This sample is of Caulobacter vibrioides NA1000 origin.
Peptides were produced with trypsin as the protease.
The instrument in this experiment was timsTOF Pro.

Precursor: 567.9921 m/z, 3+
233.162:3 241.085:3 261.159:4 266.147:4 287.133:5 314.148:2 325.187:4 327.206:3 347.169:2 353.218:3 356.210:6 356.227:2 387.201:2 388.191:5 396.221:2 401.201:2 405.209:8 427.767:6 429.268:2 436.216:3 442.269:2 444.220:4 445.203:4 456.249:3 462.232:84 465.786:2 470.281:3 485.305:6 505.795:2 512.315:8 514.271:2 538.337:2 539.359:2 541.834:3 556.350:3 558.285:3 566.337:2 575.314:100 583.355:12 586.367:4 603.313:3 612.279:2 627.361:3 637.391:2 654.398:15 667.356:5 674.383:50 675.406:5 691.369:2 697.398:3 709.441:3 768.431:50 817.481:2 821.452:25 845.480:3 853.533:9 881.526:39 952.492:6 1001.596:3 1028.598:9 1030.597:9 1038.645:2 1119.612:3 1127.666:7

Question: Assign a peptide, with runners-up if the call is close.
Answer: KAQALAAGGLFVLGTER
Posterior probability: 99%

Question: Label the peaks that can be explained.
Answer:
- LF internal, 261.159
- y2-17, 287.133
- b8^2, 356.210
- y3-18, 387.201
- LGTE internal, 401.201
- y3, 405.209
- y4-18, 444.220
- y4-17, 445.203
- y4, 462.232
- b11-18^2, 505.795
- b5, 512.315
- y5-17, 558.285
- b6-17, 566.337
- y5, 575.314
- b6, 583.355
- b7, 654.398
- y6, 674.383
- b9, 768.431
- y7, 821.452
- b10, 881.526
- b11, 1028.598
- y11, 1119.612
- b12, 1127.666

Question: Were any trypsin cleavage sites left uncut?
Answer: 1: after K1.

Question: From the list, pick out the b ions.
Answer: b5, b6, b7, b8, b9, b10, b11 and b12.